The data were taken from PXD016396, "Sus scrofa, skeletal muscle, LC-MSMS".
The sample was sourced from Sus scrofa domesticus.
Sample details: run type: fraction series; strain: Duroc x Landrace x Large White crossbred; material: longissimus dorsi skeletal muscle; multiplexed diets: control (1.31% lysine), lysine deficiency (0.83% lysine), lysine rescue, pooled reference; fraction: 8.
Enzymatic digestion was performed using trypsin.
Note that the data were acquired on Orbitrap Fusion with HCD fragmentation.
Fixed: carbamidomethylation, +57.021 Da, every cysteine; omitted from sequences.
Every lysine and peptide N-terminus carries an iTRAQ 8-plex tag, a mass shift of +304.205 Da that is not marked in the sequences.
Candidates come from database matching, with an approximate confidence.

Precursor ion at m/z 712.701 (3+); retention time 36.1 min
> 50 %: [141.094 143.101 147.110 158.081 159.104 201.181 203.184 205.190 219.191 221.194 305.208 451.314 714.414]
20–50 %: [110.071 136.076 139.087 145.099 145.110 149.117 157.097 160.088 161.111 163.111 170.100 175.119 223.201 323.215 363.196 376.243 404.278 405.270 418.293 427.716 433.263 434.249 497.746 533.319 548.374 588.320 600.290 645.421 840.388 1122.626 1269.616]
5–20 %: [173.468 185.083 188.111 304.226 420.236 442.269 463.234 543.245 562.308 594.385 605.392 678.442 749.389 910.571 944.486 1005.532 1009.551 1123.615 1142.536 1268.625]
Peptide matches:
* APDHEACFAVEGPK (prob. 0.90)
Molecular formula: C80[13C]14H146N24[15N]2O28S | Theoretical neutral mass: 2135.0931 Da | Measured neutral mass: 2135.081 Da
What each peak is:
451.314: y1 +K
548.374: y2 +P
605.392: y3 +G
376.243: b1 +A
588.320: b3 +PD
363.196: b4++ +H
427.716: b5++ +E
463.234: b6++ +A
543.245: b7++ +C
110.071: immonium H